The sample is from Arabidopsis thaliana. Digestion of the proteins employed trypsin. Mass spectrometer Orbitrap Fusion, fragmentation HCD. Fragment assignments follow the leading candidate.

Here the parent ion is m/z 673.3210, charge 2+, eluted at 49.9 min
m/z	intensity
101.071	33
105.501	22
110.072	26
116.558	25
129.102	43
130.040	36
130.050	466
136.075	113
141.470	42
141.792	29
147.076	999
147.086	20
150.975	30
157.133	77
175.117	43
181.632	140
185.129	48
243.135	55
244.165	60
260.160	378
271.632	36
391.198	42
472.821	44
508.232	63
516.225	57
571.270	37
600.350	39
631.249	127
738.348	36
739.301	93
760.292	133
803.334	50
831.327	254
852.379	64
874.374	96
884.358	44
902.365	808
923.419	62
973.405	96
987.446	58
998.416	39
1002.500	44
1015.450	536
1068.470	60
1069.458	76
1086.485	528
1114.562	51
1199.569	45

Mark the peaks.
147.076 y1+; 260.160 y2+; 516.225 b4+; 631.249 b5+; 760.292 b6+; 831.327 b7+; 902.365 b8+; 1015.450 b9+; 508.232 b9++; 1086.485 b10+; 1199.569 b11+; 130.050 y1-NH3+; 243.135 y2-NH3+; 884.358 b8-H2O+; 998.416 b9-NH3+; 1068.470 b10-H2O+; 1069.458 b10-NH3+; 803.334 a7+; 874.374 a8+; 157.133 int. AL-CO; 185.129 int. AL; 101.071 imm(Q); 110.072 imm(H); 136.075 imm(Y)

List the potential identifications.
YNTHDEAALAIQ (0.99)

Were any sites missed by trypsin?
The peptide contains none.